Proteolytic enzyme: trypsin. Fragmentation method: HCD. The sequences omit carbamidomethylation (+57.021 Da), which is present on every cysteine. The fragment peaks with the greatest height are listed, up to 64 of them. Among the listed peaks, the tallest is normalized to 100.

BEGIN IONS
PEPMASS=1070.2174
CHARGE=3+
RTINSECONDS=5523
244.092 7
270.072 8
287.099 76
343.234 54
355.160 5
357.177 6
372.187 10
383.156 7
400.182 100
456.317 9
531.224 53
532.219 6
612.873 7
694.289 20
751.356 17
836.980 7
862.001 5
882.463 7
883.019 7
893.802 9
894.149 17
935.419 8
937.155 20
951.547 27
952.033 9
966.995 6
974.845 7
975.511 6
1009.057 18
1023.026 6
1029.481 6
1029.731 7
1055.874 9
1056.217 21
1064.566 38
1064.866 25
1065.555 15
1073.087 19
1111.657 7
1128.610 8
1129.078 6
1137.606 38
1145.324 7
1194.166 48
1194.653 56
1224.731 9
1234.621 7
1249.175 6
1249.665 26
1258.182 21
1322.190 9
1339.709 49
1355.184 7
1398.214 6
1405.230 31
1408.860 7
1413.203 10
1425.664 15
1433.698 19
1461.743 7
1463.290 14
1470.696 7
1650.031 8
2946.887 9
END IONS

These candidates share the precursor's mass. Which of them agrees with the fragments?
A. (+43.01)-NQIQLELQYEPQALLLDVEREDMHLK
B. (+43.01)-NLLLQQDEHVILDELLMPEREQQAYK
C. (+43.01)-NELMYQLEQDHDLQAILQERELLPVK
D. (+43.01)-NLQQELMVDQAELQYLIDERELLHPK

Option C, (+43.01)-NELMYQLEQDHDLQAILQERELLPVK. In terms of matched b and y ions, the counts are 1 for A, 1 for B, 20 for C and 0 for D.

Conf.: 0.99
Ion assignments: 244.092: int. QD, 270.072: b2-NH3, 287.099: b2, 343.234: y3, 357.177: int. DLQ, 372.187: a3, 383.156: b3-NH3, 400.182: b3, 456.317: y4, 531.224: b4, 612.873: y10^2+, 694.289: b5, 883.019: y15^2+, 935.419: b7, 937.155: y23^3+, 951.547: y16^2+, 974.845: y24^3+, 1009.057: y17^2+, 1064.566: y18-NH3^2+, 1073.087: y18^2+, 1111.657: y9, 1128.610: y19-H2O^2+, 1137.606: y19^2+, 1224.731: y10, 1249.175: y21-H2O^2+, 1249.665: y21-NH3^2+, 1258.182: y21^2+, 1339.709: y22^2+, 1405.230: y23^2+, 1408.860: y12, 1433.698: b23^2+